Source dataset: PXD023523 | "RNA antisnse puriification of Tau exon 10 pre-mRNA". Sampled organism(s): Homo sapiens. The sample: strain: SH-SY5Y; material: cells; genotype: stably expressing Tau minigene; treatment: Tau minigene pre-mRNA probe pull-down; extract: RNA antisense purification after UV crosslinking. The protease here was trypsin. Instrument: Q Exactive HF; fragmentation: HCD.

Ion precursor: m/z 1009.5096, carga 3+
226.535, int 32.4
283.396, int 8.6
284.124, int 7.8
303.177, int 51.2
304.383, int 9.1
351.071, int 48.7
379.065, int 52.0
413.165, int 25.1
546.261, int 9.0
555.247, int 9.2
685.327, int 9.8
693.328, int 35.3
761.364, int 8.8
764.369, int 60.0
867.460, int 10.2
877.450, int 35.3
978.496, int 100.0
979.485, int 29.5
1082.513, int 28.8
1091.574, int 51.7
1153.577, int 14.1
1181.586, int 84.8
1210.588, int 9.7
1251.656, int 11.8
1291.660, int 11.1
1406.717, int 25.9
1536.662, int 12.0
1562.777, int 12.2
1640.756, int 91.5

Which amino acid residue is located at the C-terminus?
Arginine (R)

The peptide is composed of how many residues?
It contains 27 residues.

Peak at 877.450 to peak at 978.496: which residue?
It works out to 101.046, which fits threonine (T) (residue mass 101.048).

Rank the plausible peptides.
#1 PADEIAVDRDVPWGVDSLITLAFQDQR (0.99)

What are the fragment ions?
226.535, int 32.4 ?
283.396, int 8.6 ?
284.124, int 7.8 b3
303.177, int 51.2 y2
304.383, int 9.1 ?
351.071, int 48.7 ?
379.065, int 52.0 ?
413.165, int 25.1 b4
546.261, int 9.0 y4
555.247, int 9.2 ?
685.327, int 9.8 ?
693.328, int 35.3 y5
761.364, int 8.8 b14^2+
764.369, int 60.0 y6
867.460, int 10.2 ?
877.450, int 35.3 y7
978.496, int 100.0 y8
979.485, int 29.5 ?
1082.513, int 28.8 b10
1091.574, int 51.7 y9
1153.577, int 14.1 a11
1181.586, int 84.8 b11
1210.588, int 9.7 ?
1251.656, int 11.8 ?
1291.660, int 11.1 ?
1406.717, int 25.9 y12
1536.662, int 12.0 ?
1562.777, int 12.2 ?
1640.756, int 91.5 ?

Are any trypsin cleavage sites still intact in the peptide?
Yes; the enzyme missed 1, after R9.

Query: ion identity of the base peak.
The peak at m/z 978.496 is assigned to y8, which represents the last 8 residues (TLAFQDQR), charge 1+.

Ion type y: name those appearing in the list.
y2, y4, y5, y6, y7, y8, y9 and y12.